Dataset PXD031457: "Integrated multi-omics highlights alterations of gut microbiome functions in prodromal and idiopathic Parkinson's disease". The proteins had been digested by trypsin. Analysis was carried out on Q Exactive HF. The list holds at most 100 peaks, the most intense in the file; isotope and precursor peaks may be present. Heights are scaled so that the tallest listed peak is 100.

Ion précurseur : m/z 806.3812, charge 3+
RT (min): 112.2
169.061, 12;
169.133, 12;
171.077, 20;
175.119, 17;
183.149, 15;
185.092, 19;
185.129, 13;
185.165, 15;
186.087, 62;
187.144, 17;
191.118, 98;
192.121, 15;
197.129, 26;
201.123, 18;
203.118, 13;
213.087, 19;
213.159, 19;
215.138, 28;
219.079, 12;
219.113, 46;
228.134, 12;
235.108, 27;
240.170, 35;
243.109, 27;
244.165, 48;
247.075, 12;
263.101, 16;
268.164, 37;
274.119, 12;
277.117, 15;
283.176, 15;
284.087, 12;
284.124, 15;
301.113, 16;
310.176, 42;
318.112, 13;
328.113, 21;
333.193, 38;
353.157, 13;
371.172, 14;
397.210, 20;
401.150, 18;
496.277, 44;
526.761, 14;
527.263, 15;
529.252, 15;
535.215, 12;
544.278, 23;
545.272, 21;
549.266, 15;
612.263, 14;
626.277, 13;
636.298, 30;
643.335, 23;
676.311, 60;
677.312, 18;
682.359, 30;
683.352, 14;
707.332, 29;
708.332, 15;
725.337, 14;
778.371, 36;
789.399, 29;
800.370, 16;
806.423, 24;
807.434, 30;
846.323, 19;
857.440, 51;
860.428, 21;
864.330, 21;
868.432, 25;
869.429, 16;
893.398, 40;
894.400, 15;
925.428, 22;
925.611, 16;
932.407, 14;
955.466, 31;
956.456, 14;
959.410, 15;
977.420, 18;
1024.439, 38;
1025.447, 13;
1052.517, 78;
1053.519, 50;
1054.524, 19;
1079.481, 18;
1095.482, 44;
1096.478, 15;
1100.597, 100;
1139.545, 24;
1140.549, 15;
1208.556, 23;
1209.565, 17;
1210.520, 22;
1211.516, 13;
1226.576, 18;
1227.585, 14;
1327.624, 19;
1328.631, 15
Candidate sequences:
  AFEDGQDTILTSSPSWWSVYK 99%
PTMs: none; Elemental formula: C111H157N25O36; Calculated mass: 2416.1223 Da; Precursor error: -0.2 ppm; Matched intensity: 33%; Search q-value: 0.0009; Neutral mass: 2416.122 Da; Cleavage: one end was not made by the enzyme; Order not shown by the fragments: A1-F2, E3-T8, S18-V19, Y20-K21
Peak assignments: [(191.118, "a2"), (192.121, "a2 isotope"), (219.113, "b2"), (301.113, "int DGQ"), (310.176, "y2"), (353.157, "int PSW-H2O"), (371.172, "int PSW"), (496.277, "y4"), (526.761, "y8++"), (527.263, "y8++ isotope"), (682.359, "y5"), (800.370, "precursor-H2O+++"), (846.323, "b8-H2O"), (864.330, "b8"), (868.432, "y6"), (869.429, "y6 isotope"), (955.466, "y7"), (959.410, "b9-H2O"), (977.420, "b9"), (1052.517, "y8"), (1053.519, "y8 isotope"), (1054.524, "y8 2nd isotope"), (1139.545, "y9"), (1140.549, "y9 isotope"), (1208.556, "y10-H2O"), (1209.565, "y10-H2O isotope"), (1226.576, "y10"), (1227.585, "y10 isotope"), (1327.624, "y11"), (1328.631, "y11 isotope")]